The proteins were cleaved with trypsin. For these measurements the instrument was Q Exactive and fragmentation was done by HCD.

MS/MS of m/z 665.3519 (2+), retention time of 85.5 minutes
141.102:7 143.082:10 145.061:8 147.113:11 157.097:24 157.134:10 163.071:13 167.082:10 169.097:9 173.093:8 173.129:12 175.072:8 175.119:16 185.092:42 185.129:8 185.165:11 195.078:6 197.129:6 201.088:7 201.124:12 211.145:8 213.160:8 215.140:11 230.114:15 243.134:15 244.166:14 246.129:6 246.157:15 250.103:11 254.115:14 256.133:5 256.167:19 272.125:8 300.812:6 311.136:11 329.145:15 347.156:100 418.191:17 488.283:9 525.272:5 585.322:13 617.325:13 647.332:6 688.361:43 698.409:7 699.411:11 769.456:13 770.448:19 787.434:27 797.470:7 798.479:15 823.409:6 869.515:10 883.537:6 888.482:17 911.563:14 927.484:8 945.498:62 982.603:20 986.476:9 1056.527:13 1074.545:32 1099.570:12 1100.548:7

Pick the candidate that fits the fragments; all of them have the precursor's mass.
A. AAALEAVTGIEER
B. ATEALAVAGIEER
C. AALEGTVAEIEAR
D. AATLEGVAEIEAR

Choose C, AALEGTVAEIEAR. b and y ion matches: 2 for A, 2 for B, 11 for C and 7 for D.

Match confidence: almost certain
Peaks accounted for: y9+ = 945.498 | y6+ = 688.361 | y10+ = 1074.545 | y7+ = 787.434 | b3+ = 256.167 | y8+ = 888.482 | y1+ = 175.119 | y2+ = 246.157 | y11-H2O++ = 585.322 | y10-H2O+ = 1056.527 | y5+ = 617.325 | b2+ = 143.082 | y4+ = 488.283 | y9-H2O+ = 927.484 | b6-H2O+ = 525.272